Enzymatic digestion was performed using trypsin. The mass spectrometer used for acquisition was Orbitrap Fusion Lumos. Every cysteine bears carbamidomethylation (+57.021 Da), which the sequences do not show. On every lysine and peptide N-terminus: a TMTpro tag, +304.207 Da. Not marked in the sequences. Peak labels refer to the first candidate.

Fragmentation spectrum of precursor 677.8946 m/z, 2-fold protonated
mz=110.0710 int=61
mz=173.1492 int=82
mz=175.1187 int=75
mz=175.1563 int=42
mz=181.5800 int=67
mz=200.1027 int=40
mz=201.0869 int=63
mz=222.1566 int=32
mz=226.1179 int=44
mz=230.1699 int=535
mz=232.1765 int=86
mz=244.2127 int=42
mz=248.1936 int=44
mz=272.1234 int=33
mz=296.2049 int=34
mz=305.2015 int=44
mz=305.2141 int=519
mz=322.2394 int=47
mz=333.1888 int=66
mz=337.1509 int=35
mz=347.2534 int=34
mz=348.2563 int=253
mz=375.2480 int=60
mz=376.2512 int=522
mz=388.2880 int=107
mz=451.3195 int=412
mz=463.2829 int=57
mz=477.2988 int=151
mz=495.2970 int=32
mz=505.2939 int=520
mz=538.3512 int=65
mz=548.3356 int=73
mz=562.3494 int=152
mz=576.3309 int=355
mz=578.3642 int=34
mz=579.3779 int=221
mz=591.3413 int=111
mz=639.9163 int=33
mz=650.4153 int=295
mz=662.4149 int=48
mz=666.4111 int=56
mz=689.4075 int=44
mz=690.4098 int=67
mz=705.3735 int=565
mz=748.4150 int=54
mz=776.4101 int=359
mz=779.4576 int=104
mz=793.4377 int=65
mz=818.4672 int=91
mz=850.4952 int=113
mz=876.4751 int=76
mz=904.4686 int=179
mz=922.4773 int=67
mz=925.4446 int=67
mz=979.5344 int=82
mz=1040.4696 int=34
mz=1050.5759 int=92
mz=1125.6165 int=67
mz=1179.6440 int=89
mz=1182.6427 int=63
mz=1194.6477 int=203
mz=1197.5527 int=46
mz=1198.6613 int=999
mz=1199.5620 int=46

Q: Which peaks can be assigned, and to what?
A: 451.3195 (y1); 579.3779 (y2); 650.4153 (y3); 779.4576 (y4); 850.4952 (y5); 979.5344 (y6); 376.2512 (b1); 505.2939 (b2); 576.3309 (b3); 705.3735 (b4); 776.4101 (b5); 904.4686 (b6); 562.3494 (y2-NH3); 348.2563 (a1); 477.2988 (a2); 548.3356 (a3); 748.4150 (a5); 876.4751 (a6); 200.1027 (internal-AQ); 201.0869 (internal-EA); 272.1234 (internal-AEA); 305.2141 (whole tag)

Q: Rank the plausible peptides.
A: AEAEAQK [0.99]
Likely interfering peptide: ASQVQSK (2+, m/z 678.41): 463.2829 (b2); 538.3512 (y2); 591.3413 (b3); 666.4111 (y3); 690.4098 (b4); 818.4672 (b5)